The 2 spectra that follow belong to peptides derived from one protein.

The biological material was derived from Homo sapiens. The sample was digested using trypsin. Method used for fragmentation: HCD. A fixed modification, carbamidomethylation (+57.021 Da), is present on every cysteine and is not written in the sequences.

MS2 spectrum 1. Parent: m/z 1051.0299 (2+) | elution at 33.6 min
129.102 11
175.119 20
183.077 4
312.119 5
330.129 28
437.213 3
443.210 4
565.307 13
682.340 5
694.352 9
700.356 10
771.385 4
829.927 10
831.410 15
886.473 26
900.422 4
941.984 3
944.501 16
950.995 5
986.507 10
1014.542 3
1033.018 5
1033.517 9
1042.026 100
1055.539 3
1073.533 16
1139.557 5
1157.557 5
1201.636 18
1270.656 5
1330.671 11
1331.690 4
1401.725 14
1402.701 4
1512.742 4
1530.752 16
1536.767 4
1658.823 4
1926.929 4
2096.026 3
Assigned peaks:
175.119 y(1) +R
437.213 y(3) +FD
565.307 y(4) +K
694.352 y(5) +E
831.410 y(6) +H
944.501 y(7) +L
1073.533 y(8) +E
1201.636 y(9) +K
1330.671 y(10) +E
1401.725 y(11) +A
1530.752 y(12) +E
1658.823 y(13) +K
829.927 y(13)(2+)
886.473 y(14)(2+) +L
950.995 y(15)(2+) +E
986.507 y(16)(2+) +A
330.129 b(3) +EAE
443.210 b(4) +L
700.356 b(6) +KE
771.385 b(7) +A
900.422 b(8) +E
1157.557 b(10) +KE
1270.656 b(11) +L
1536.767 b(13) +HE
1926.929 b(16) +KFD
1055.539 y(8)-H2O
1512.742 y(12)-H2O
941.984 y(15)-H2O(2+)
183.077 b(2)-H2O
312.119 b(3)-H2O
682.340 b(6)-H2O
1139.557 b(10)-H2O
1042.026 precursor-H2O(2+)
Likeliest peptide: EAELKEAEKELHEKFDR, very high

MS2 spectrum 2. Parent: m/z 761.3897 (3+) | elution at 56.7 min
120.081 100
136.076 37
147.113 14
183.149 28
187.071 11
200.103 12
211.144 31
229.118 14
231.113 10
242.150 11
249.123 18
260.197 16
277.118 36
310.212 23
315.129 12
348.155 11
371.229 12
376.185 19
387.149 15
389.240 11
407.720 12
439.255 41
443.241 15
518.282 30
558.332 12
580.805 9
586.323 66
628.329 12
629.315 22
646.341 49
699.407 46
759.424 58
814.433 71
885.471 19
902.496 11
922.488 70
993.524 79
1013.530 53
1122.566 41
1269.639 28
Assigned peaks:
147.113 y(1) +K
260.197 y(2) +L
389.240 y(3) +E
518.282 y(4) +E
646.341 y(5) +Q
759.424 y(6) +L
922.488 y(7) +Y
993.524 y(8) +A
1122.566 y(9) +E
1269.639 y(10) +F
211.144 b(2) +PI
310.212 b(3) +V
439.255 b(4) +E
586.323 b(5) +F
699.407 b(6) +I
814.433 b(7) +D
885.471 b(8) +A
1013.530 b(9) +Q
371.229 y(3)-H2O
628.329 y(5)-H2O
629.315 y(5)-NH3
183.149 a(2)
558.332 a(5)
187.071 internal-DA
200.103 internal-AQ
229.118 internal-VE
242.150 internal-LQ
249.123 internal-EF-CO
277.118 internal-EF
315.129 internal-DAQ
348.155 internal-FEA
376.185 internal-VEF
387.149 internal-QEE
120.081 imm(F)
136.076 imm(Y)
Likeliest peptide: PIVEFIDAQFEAYLQEELK, very high

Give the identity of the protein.
Septin-6 (SEPTIN6, Q14141).

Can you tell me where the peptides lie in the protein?
PIVEFIDAQFEAYLQEELK (117-135), EAELKEAEKELHEKFDR (354-370).

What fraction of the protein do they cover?
Sequence coverage is 8% (36 of 434 residues).